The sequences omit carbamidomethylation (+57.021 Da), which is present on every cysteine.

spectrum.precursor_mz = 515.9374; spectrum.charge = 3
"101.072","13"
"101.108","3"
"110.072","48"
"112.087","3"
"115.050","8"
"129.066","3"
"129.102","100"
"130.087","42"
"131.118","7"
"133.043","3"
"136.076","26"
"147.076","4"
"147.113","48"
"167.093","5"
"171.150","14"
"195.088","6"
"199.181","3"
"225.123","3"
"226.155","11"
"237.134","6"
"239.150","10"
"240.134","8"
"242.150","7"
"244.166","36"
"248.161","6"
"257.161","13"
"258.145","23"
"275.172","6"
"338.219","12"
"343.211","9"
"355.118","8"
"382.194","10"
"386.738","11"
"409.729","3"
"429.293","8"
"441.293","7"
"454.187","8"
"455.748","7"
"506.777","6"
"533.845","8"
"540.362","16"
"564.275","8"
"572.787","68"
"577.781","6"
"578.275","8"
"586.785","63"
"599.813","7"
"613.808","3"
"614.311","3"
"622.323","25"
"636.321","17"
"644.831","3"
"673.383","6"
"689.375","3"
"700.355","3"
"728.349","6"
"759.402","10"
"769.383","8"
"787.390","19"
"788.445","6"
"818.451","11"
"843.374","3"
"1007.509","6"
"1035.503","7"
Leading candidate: VVRGKYDCGHVQK
Assignment confidence: very high
Theoretical neutral mass: 1544.7882 Da; Error: +1.4 ppm; Intensity explained: 63%; Bond coverage: 7 of 12; Protein match: Small ribosomal subunit protein uS12m (Mrps12, O35680); Neutral mass: 1544.790 Da
Matched peaks: 101.072 -> Imm-Q; 101.108 -> Imm-K; 110.072 -> Imm-H; 112.087 -> Imm-R-NH3; 129.102 -> y1-H2O; 130.087 -> y1-NH3; 133.043 -> Imm-C(cam); 136.076 -> Imm-Y; 147.113 -> y1; 167.093 -> GH-CO internal; 171.150 -> a2; 195.088 -> GH internal; 237.134 -> HV internal; 257.161 -> y2-H2O; 258.145 -> y2-NH3; 275.172 -> y2; 338.219 -> b3-NH3; 343.211 -> b6-H2O 2+; 355.118 -> CGH internal; 409.729 -> b7 2+; 441.293 -> VRGK internal; 454.187 -> CGHV internal; 540.362 -> b5; 577.781 -> b10-H2O 2+; 578.275 -> b10-NH3 2+; 586.785 -> b10 2+; 636.321 -> b11 2+; 700.355 -> b12 2+; 728.349 -> y6; 818.451 -> b7; 843.374 -> y7; 1007.509 -> a9; 1035.503 -> b9

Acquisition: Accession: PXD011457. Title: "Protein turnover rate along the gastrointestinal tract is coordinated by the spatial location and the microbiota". The sample comes from Mus musculus. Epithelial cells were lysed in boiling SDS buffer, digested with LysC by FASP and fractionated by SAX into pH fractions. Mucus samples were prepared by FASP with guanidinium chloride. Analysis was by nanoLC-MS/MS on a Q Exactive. Conditions of this sample: fraction: SAX fraction pH 11. Peptides were fragmented with HCD.